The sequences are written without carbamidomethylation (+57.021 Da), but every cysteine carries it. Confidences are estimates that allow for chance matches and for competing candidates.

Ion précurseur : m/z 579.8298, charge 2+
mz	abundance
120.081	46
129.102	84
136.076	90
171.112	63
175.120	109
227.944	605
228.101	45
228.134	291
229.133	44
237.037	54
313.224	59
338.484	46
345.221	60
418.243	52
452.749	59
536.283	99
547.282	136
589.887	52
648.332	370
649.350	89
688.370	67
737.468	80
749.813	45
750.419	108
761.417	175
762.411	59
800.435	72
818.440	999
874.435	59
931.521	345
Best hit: AGVIGLTQ(+0.98)TAAR (98%)
Mods: deamidation on Q8
Molecular formula: C49H87N15O17
Precursor error: +4.0 ppm
Explained intensity: 60%
Residues whose order the peaks leave open: A1-V3, T9-A11
Identified fragments: [(171.11, "internal IG"), (175.12, "y1"), (228.13, "b3"), (229.13, "y2-17"), (418.24, "y4"), (547.28, "y5"), (648.33, "y6"), (761.42, "y7"), (800.44, "y8-18"), (818.44, "y8"), (931.52, "y9")]

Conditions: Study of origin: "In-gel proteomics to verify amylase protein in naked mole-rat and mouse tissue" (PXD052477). Species listed for the study: Mus musculus and Heterocephalus glaber. Experimental condition: extract: in-gel tryptic digest. Protein digestion was performed with trypsin. Which instrument and fragmentation? Orbitrap Exploris 480 and HCD.